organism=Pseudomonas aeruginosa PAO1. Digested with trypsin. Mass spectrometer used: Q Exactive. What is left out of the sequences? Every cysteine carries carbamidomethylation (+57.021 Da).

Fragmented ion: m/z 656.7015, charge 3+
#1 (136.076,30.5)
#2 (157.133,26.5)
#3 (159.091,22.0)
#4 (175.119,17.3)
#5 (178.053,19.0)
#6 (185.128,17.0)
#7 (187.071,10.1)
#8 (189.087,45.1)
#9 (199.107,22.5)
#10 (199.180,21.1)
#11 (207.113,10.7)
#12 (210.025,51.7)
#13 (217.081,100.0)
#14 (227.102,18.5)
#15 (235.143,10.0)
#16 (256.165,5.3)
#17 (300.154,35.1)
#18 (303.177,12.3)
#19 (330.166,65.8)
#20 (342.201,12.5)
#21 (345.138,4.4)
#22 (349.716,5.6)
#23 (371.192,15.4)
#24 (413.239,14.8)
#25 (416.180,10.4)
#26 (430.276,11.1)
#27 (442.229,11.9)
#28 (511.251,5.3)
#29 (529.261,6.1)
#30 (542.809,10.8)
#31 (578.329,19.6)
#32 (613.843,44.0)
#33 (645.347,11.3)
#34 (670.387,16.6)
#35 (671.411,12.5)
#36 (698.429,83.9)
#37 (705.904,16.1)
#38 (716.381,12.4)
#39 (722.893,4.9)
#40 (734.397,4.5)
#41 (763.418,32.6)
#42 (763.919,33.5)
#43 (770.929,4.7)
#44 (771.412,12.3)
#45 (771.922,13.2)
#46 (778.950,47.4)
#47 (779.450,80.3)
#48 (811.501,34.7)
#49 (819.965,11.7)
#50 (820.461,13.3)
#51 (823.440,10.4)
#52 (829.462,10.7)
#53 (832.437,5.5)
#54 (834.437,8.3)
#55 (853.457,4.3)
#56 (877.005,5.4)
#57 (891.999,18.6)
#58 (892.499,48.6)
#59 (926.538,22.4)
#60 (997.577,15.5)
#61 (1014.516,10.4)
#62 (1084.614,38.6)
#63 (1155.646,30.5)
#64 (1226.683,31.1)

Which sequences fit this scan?
SELIDAIAASADIPKAVAGR, very likely, 90%

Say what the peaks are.
AI-CO internal 157.133, y1+ 175.119, AI internal 185.128, DA internal 187.071, a2+ 189.087, b2+ 217.081, AIA internal 256.165, IDA internal 300.154, y3+ 303.177, b3+ 330.166, LID internal 342.201, ASAD internal 345.138, y7++ 349.716, DAIA internal 371.192, LIDA internal 413.239, y11++ 542.809, y12++ 578.329, y13++ 613.843, y14++ 670.387, y7+ 698.429, y15++ 705.904, y16++ 763.418, y16++ isotope 763.919, y17++ 819.965, y17++ isotope 820.461, y9+ 926.538, y10+ 997.577, y11+ 1084.614, y12+ 1155.646, y13+ 1226.683

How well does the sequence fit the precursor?
Compared with the calculated m/z (656.6969), the error amounts to +7.1 ppm.